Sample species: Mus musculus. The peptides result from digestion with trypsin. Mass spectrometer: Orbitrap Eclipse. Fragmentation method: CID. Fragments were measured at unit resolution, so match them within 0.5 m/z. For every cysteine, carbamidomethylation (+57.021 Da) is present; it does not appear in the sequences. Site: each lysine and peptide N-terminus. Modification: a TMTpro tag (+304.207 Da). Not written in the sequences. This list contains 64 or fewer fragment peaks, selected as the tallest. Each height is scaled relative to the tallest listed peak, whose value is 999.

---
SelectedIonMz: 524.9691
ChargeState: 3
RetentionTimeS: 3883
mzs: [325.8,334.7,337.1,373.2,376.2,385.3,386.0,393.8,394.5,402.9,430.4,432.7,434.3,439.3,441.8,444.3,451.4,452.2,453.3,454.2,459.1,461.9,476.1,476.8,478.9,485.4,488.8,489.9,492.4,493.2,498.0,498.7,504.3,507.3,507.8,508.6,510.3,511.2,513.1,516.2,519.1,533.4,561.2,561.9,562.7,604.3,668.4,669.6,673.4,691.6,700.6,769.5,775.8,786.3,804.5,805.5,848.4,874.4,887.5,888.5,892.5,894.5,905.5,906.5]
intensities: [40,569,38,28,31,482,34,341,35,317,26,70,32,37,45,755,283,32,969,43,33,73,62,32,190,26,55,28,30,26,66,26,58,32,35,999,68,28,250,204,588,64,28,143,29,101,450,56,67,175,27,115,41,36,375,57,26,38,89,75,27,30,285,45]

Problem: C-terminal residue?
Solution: Lysine (K)

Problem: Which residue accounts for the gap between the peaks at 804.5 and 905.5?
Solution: The match is threonine (T): gap 101.0, residue mass 101.0.

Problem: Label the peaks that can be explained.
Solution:
  334.7 y3 2+
  385.3 y4 2+
  393.8 b5-H2O 2+
  402.9 b5 2+
  444.3 b6-H2O 2+
  451.4 y1
  452.2 y1 isotope
  453.3 b6 2+
  508.6 y2
  519.1 precursor-H2O 3+
  561.9 b8 2+
  604.3 b3
  668.4 y3
  669.6 y3 isotope
  691.6 b4
  769.5 y4
  804.5 b5
  805.5 b5 isotope
  887.5 b6-H2O
  905.5 b6
  906.5 b6 isotope

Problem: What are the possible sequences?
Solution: AVESLTCGK
Confidence in the match: 99%

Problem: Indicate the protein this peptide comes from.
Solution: Tudor domain-containing protein 7 (Tdrd7, Q8K1H1), residues 582 to 590.

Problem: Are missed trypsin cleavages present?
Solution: No site was missed.

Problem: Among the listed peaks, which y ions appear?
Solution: y1, y2, y3 and y4.